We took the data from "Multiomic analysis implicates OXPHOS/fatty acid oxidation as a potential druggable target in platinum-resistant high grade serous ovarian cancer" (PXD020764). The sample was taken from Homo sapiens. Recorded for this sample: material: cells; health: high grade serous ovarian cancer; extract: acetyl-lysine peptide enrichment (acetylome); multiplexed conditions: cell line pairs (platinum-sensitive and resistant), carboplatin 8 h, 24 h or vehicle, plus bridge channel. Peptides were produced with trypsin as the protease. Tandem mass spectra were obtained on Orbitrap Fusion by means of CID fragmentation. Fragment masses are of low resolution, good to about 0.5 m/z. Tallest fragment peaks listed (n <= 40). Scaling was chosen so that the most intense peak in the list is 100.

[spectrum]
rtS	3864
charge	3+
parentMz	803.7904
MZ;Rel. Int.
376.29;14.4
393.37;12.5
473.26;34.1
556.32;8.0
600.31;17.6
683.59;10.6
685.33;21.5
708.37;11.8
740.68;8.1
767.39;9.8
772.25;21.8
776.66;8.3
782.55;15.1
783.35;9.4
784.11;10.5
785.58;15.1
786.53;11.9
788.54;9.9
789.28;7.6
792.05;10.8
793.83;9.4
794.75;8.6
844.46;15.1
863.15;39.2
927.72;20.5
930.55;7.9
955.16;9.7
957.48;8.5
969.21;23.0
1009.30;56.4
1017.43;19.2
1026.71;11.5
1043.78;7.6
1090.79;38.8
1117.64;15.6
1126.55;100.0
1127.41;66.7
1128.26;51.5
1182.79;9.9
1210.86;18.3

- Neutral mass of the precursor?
  Mass (neutral) 2408.349 Da, computed as (m/z − 1.00728) × 3.

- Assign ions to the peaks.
  376.29 = y(1); 473.26 = y(2); 844.46 = y(6); 957.48 = y(7); 1210.86 = y(10); 740.68 = y(12)++; 784.11 = y(13)++; 863.15 = y(15)++; 927.72 = y(16)++; 1009.30 = y(17)++; 393.37 = b(1); 556.32 = b(2); 685.33 = b(3); 930.55 = b(6); 1043.78 = b(7); 600.31 = b(8)++; 969.21 = b(16)++; 1017.43 = b(17)++

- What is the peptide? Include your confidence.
  [+229.1629]-YYETGSIRPGVIGGSK[+42.0106]PK[+229.1629]
Match probability: 0.99

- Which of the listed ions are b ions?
  b1, b2, b3, b6, b7, b8, b16 and b17.

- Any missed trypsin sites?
  No site was missed.

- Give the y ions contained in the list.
  y1, y2, y6, y7, y10, y12, y13, y15, y16 and y17.

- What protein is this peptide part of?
  Paired box protein Pax-8 (PAX8, Q06710), residues 65 to 82.